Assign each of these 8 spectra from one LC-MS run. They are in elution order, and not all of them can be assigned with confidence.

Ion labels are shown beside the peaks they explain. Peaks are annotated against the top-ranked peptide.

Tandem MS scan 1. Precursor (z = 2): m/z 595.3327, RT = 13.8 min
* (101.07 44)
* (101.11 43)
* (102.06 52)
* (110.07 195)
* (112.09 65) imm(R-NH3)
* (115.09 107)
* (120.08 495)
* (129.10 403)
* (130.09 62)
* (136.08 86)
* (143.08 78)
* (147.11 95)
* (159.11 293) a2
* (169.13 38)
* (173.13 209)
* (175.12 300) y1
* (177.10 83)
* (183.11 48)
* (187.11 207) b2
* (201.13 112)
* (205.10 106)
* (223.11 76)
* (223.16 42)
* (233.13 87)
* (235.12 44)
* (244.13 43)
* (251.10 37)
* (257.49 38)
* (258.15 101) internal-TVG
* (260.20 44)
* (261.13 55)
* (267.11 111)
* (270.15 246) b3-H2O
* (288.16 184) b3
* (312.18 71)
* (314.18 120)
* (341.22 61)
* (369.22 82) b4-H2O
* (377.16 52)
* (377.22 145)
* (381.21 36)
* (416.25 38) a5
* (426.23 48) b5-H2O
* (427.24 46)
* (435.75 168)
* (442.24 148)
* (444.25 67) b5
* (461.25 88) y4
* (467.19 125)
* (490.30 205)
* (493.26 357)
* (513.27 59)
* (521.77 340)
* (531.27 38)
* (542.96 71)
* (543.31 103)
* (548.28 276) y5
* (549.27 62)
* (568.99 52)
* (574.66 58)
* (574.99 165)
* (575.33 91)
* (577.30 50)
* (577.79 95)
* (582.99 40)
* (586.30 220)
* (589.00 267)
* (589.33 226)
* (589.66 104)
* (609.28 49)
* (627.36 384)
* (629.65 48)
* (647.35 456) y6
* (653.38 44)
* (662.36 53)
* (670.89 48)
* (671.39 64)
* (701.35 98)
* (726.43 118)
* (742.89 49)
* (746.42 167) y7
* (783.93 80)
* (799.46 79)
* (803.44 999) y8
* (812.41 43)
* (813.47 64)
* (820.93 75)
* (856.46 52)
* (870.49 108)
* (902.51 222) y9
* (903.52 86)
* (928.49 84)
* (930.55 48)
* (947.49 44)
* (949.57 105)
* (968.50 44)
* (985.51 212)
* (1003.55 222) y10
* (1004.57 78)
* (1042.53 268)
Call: SVTVGVVSATNR (0.99)
Modifications: none
Share of listed intensity explained: 32%
Protein match: Peptidase S1C (DEACI_0399, A0A8S0WE20)
Protein's organism: Acididesulfobacillus acetoxydans
Neutral mass: 1188.651 Da

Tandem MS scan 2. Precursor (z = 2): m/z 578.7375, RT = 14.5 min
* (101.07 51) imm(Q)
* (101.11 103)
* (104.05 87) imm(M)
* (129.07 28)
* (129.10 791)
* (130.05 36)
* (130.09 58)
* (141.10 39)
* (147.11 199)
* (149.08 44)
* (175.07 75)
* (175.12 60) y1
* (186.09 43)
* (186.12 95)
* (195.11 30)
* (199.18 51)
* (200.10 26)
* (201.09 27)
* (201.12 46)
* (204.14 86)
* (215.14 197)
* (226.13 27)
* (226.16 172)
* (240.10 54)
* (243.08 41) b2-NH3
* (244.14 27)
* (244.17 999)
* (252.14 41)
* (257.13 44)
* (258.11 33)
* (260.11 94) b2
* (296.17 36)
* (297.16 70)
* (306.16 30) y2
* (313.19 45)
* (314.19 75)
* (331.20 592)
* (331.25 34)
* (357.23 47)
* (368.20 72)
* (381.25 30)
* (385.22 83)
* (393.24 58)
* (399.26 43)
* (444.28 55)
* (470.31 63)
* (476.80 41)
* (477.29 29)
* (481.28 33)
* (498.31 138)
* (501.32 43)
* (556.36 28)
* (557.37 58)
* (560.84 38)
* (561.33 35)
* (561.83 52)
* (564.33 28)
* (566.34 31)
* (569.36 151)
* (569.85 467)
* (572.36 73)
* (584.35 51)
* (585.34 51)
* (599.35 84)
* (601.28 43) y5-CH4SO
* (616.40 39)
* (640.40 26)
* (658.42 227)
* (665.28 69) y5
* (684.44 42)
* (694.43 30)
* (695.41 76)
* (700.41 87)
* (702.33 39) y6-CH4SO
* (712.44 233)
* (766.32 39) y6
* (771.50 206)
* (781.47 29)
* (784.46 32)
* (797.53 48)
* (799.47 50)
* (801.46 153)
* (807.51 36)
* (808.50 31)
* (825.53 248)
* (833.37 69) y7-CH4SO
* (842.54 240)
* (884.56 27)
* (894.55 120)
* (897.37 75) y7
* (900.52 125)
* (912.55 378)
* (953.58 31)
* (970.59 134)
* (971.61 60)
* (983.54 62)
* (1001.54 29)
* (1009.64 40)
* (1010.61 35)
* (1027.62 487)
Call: MQMTPM[Oxidation]DMR (0.80) or MQMTPMDM[Oxidation]R (0.10)
Protein match: DivIVA family (DEACI_0171, A0A8S0X6X7)
Protein's organism: Acididesulfobacillus acetoxydans
Neutral mass: 1155.460 Da
Another precursor seems to contribute: KGQAITLISPK (2+), giving y1 at 147.11, b2 at 186.12, y2 at 244.17, b3 at 314.19, y3 at 331.20, b4 at 385.22, y4 at 444.28, b5 at 498.31, y5 at 557.37, b6 at 599.35, y6 at 658.42, b7 at 712.44, y7 at 771.50, b8 at 825.53, y8 at 842.54, b9 at 912.55, y9 at 970.59, y10 at 1027.62

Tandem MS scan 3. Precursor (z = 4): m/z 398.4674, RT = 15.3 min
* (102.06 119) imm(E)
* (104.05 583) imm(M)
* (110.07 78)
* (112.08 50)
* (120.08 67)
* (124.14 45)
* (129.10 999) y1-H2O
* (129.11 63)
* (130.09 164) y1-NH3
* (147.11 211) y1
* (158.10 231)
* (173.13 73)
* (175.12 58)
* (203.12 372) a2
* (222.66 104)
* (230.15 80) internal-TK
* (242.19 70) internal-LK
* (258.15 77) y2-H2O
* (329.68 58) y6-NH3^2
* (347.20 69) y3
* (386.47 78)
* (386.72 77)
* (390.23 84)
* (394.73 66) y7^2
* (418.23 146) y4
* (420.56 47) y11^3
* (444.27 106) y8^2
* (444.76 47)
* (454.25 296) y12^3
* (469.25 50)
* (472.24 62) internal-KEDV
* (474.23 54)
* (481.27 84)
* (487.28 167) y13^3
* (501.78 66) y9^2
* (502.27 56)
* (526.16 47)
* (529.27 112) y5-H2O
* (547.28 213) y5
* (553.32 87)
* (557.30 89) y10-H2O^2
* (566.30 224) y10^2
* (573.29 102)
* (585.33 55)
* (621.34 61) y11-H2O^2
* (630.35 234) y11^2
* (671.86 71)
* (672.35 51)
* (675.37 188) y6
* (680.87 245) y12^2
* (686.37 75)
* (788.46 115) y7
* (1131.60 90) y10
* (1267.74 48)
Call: MVTKEDVLKEAAEK (0.99)
Modifications: none
Share of listed intensity explained: 74%
Protein match: Glutamine synthetase (DEACI_1897, A0A8S0VWU5)
Protein's organism: Acididesulfobacillus acetoxydans
Neutral mass: 1589.840 Da

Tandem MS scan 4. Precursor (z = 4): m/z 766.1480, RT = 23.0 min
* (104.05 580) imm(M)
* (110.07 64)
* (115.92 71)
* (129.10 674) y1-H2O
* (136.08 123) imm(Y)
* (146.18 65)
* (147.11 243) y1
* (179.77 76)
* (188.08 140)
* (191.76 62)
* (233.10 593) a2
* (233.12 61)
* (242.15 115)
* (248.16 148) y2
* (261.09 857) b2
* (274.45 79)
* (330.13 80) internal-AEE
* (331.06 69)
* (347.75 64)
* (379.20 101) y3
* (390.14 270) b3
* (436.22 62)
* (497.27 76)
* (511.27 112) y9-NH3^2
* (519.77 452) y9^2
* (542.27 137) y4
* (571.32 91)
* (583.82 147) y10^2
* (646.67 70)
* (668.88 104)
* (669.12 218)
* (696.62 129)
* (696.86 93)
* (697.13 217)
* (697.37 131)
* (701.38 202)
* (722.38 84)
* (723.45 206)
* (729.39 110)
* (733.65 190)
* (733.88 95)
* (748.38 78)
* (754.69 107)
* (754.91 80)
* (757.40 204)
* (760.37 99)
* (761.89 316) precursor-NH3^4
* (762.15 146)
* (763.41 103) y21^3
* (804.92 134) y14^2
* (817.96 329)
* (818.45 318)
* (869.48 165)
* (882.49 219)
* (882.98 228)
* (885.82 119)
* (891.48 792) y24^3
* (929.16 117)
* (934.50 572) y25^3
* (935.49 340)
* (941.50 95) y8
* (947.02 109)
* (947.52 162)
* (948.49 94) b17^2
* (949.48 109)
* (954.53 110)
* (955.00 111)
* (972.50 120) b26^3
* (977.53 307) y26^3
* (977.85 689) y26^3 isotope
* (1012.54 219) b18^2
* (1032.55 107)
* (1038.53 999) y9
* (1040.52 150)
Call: MEEPMRPQGVGLKAEELKPGQTLYMTK (0.90)
Modifications: none
Share of listed intensity explained: 59%
Protein match: Endonuclease MutS2 (mutS2, A0A8S0XAJ9)
Protein's organism: Acididesulfobacillus acetoxydans
Neutral mass: 3060.563 Da

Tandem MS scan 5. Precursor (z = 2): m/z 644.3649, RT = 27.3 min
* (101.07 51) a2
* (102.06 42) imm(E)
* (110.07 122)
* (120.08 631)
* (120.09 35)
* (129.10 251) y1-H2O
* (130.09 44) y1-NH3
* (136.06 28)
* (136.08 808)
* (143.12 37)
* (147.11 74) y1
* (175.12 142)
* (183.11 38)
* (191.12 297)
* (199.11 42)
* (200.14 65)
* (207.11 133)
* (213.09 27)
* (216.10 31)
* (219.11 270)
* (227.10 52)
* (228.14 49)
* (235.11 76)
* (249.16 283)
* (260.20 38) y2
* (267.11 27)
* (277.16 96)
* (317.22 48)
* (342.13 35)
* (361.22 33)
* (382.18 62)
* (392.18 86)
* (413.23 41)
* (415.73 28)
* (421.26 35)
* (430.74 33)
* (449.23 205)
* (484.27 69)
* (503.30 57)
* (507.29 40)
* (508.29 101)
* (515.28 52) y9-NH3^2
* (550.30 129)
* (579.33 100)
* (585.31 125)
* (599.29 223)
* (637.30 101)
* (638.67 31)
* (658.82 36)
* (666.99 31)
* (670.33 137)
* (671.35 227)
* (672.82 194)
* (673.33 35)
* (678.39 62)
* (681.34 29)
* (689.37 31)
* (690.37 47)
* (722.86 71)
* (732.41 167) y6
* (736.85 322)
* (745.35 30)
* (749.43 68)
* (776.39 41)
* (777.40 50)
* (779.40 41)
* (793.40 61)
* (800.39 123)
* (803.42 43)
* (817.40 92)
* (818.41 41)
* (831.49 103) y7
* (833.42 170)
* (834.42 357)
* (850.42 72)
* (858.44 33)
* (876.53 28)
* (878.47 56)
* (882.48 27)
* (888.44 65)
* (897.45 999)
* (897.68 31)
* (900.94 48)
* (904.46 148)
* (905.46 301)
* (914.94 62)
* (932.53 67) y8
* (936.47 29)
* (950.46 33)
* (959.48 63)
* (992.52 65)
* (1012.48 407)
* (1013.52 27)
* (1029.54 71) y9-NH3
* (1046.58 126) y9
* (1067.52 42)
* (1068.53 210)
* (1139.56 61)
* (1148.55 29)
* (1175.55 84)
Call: AGINTVEELTLK (0.90)
Modifications: none
Share of listed intensity explained: 10%
Protein match: DNA-directed RNA polymerase subunit alpha (rpoA, A0A8S0W1Z5)
Protein's organism: Acididesulfobacillus acetoxydans
Neutral mass: 1286.715 Da
Another precursor seems to contribute: FAYAGSGEWGLK (2+), giving b2 at 219.11, y3 at 317.22, b3 at 382.18, y4 at 503.30, y7 at 776.39, y8 at 833.42, y9 at 904.46, y10 at 1067.52

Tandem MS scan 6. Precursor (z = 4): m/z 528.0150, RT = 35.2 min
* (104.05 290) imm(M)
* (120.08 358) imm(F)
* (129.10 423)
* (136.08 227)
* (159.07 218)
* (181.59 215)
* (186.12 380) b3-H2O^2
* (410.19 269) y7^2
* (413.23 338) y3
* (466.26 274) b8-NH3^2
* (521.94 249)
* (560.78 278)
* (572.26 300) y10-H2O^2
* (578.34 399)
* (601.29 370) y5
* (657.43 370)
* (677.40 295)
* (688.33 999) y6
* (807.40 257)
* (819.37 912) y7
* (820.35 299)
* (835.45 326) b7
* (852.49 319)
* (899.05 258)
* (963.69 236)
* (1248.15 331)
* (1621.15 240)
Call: LFKDMTVLENVMSGMHTR (0.90)
Modifications: none
Share of listed intensity explained: 51%
Protein match: ABC transporter (DEACI_1617, A0A8S0WN26)
Protein's organism: Acididesulfobacillus acetoxydans
Neutral mass: 2108.031 Da

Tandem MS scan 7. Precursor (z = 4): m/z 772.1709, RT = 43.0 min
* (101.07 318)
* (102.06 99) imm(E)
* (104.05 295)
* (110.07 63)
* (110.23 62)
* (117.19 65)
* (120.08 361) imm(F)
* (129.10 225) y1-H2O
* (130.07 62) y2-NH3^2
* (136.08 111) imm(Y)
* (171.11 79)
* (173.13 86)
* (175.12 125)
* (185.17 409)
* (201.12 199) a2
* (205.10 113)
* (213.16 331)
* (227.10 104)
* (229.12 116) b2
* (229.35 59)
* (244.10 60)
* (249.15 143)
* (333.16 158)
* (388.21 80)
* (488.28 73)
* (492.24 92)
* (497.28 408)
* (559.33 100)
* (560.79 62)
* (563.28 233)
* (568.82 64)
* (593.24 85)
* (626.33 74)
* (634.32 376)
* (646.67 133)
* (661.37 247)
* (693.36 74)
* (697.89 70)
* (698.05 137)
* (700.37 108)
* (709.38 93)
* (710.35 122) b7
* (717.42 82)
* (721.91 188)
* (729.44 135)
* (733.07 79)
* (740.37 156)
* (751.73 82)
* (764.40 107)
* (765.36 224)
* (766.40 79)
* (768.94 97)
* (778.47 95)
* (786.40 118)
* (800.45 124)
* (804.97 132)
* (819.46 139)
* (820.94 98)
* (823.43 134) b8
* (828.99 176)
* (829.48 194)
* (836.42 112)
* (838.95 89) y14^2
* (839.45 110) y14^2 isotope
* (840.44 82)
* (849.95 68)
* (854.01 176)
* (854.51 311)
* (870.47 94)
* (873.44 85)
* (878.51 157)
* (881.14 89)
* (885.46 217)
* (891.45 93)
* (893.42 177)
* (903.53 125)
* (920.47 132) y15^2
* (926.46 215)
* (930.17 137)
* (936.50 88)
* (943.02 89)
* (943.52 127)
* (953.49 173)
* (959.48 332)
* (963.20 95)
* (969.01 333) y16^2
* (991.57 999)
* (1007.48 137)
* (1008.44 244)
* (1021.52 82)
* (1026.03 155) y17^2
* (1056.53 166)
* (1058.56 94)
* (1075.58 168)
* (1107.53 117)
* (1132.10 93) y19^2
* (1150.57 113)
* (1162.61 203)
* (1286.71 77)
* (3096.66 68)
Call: IDPNGVNLIVNPYDEFALEEGIRLKEK (0.90)
Modifications: none
Share of listed intensity explained: 15%
Protein match: Electron transfer flavoprotein subunit beta (DEACI_0459, A0A8S0X370)
Protein's organism: Acididesulfobacillus acetoxydans
Neutral mass: 3084.654 Da
Another precursor seems to contribute: IVVAYDKTGKPITTHDLEVDGAMAAWMR (4+), giving y1 at 175.12, b2 at 213.16, y3 at 492.24, y4 at 563.28, y5 at 634.32, y6 at 765.36, y8 at 893.42, y9 at 1008.44

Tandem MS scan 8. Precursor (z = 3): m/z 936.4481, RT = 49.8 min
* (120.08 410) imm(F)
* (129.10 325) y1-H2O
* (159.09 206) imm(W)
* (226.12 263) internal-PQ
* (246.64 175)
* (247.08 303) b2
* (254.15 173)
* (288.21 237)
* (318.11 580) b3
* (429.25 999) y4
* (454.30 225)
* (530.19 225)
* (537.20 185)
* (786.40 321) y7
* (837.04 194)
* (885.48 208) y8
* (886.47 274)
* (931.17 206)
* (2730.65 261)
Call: DMALTEPLPEYWEEFAVEDLPQGK (0.60)
Neutral mass: 2806.322 Da

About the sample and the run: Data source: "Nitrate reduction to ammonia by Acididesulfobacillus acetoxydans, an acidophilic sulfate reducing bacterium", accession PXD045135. This sample is of Acididesulfobacillus acetoxydans origin. Experimental condition: strain: DSM 29876; material: cells; medium: anoxic basal medium with glycerol and yeast extract; time: mid-exponential phase; treatment: nitrate as electron acceptor (20 mM nitrate). Enzyme: trypsin. Data were collected with HCD fragmentation on Orbitrap Exploris 480.